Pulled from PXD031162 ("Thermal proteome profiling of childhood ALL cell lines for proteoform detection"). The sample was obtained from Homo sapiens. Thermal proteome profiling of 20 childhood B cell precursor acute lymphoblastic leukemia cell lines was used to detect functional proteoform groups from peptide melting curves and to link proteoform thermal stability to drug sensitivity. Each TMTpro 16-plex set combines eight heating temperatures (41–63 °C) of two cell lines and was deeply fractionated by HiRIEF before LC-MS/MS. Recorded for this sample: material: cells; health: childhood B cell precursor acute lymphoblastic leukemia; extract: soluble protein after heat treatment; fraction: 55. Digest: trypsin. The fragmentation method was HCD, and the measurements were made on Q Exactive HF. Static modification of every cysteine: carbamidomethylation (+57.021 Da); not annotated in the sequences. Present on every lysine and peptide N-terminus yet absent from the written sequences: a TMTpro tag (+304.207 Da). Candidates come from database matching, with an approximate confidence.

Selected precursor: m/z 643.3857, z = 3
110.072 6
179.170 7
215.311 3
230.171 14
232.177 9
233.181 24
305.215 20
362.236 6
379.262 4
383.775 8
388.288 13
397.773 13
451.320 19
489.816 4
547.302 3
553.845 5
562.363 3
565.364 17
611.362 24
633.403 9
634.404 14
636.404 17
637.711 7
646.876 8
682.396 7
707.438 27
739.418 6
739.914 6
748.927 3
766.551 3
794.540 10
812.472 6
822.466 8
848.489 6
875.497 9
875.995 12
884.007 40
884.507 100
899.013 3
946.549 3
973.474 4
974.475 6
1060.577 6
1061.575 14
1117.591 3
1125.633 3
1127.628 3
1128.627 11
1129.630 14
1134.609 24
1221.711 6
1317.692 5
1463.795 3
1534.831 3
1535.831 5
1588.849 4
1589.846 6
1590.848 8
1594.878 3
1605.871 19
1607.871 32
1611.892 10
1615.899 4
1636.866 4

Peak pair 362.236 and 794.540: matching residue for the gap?
They sit 432.304 apart, and that matches lysine (K) with a TMTpro tag (residue mass 432.302).

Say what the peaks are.
451.32,y1 +K
565.36,y2 +N
636.40,y3 +A
707.44,y4 +A
822.47,y5 +D
1134.61,y8 +PSQ
362.24,b1 +G
794.54,b2 +K
397.77,b2^2+
489.82,b4^2+ +PS
553.85,b5^2+ +Q
1221.71,b6 +D
611.36,b6^2+
646.88,b7^2+ +A
682.40,b8^2+ +A
739.42,b9^2+ +N
1117.59,y8-NH3
766.55,a2
637.71,parent-NH3^3+
305.22,cleaved tag
739.91,b9^2+ iso1

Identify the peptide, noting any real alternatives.
#1 GKPSQDAANK 99%

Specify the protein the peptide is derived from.
Nuclear pore complex protein Nup214 (NUP214, P35658), residues 1891 to 1900.

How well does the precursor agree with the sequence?
The deviation from the calculated m/z of 643.3842 is +2.3 ppm.